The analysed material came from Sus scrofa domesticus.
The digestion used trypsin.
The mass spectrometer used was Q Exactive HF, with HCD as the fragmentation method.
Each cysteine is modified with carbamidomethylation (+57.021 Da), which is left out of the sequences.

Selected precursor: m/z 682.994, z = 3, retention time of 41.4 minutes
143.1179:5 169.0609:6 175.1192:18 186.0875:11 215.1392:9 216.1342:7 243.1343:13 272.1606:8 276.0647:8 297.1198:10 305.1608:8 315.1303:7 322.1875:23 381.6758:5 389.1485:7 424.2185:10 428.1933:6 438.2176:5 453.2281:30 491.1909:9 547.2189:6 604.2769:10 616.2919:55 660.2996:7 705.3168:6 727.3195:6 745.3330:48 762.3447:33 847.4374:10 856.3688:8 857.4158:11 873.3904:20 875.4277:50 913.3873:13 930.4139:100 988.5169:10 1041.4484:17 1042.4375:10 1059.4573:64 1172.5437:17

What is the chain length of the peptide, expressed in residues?
17 residues.

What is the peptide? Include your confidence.
SKCDITGLLEGQEYMFR, 0.99

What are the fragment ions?
y7 930.4139; y8 1059.4573; y4 616.2919; b8 875.4277; y5 745.3330; b7 762.3447; y3 453.2281; y2 322.1875; y6 873.3904; y1 175.1192; y9 1172.5437; y8-H2O 1041.4484; y7-NH3 913.3873; internal LE 243.1343; internal GQ 186.0875; b8-H2O 857.4158; b5 604.2769; a8 847.4374; y8-NH3 1042.4375; internal EGQ-H2O 297.1198; b9 988.5169; b4 491.1909; internal IT 215.1392; internal CD 276.0647; internal ITG 272.1606; y2-NH3 305.1608; y6-NH3 856.3688; b2 216.1342; internal CDI 389.1485; internal EGQ 315.1303; y6-H2O++ 428.1933; b6 705.3168; y5-H2O 727.3195; b8++ 438.2176; b7++ 381.6758

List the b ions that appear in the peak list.
b2, b4, b5, b6, b7, b8 and b9.

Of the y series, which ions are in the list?
y1, y2, y3, y4, y5, y6, y7, y8 and y9.